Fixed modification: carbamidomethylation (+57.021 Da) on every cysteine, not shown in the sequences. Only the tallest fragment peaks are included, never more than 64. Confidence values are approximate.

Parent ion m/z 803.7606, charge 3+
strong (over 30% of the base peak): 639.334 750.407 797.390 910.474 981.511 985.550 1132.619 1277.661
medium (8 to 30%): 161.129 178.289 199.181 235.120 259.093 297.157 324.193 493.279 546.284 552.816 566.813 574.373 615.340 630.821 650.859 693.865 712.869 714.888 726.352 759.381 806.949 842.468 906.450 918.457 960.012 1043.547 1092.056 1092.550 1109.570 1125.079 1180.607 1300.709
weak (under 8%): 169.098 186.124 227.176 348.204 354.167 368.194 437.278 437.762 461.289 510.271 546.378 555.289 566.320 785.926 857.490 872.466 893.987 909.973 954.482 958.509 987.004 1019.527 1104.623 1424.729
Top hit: not identified

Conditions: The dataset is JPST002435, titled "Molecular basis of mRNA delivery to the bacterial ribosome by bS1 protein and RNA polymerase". organism=Escherichia coli. Sample details: fraction: peptide SEC fraction 7. Digestion enzyme: trypsin. Fragmentation was carried out by HCD, with Orbitrap Fusion Lumos as the instrument.